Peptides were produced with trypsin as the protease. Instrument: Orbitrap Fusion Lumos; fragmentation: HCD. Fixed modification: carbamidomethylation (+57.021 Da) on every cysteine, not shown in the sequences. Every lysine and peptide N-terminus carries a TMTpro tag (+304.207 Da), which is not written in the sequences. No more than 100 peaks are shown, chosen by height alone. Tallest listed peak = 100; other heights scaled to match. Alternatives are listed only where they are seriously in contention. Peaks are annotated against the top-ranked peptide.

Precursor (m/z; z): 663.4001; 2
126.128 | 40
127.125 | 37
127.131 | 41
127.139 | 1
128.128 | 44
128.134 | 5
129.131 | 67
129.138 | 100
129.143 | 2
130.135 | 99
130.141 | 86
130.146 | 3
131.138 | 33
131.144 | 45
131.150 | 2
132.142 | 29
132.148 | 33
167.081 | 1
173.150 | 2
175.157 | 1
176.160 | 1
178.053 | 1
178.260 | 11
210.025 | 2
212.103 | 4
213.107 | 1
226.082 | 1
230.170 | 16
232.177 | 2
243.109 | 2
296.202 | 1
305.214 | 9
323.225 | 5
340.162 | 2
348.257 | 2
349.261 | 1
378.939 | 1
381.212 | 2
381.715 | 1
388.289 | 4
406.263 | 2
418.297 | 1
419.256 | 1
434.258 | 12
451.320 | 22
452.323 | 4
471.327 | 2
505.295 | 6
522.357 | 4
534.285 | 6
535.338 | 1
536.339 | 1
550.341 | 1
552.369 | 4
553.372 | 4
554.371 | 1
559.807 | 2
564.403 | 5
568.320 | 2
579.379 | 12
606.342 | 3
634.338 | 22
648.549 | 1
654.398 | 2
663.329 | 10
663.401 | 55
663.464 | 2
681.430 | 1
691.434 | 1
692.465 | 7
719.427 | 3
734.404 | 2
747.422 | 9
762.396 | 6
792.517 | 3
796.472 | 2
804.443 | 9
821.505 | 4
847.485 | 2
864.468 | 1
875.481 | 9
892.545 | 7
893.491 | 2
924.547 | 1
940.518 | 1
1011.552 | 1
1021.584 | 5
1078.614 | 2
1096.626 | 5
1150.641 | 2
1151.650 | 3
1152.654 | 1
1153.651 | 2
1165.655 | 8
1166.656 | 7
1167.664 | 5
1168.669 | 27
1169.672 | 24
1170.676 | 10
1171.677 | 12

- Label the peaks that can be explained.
  451.320 [y1+ +K], 522.357 [y2+ +A], 579.379 [y3+ +G], 692.465 [y4+ +L], 821.505 [y5+ +E], 892.545 [y6+ +A], 434.258 [b1+ +E], 505.295 [b2+ +A], 634.338 [b3+ +E], 747.422 [b4+ +L], 804.443 [b5+ +G], 875.481 [b6+ +A], 406.263 [a1+], 606.342 [a3+], 719.427 [a4+], 847.485 [a6+], 654.398 [prec-H2O++], 663.401 [prec++], 305.214 [whole tag], 126.128 [reporter ion], 127.125 [reporter ion], 127.131 [reporter ion], 127.139 [reporter ion], 128.128 [reporter ion], 128.134 [reporter ion], 129.131 [reporter ion], 129.138 [reporter ion], 129.143 [reporter ion], 130.135 [reporter ion], 130.141 [reporter ion], 130.146 [reporter ion], 131.138 [reporter ion], 131.144 [reporter ion], 131.150 [reporter ion], 132.142 [reporter ion], 132.148 [reporter ion], 452.323 [y1+ isotope]

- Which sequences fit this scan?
  1) EAELGAK - 0.99

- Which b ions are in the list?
  b1, b2, b3, b4, b5 and b6.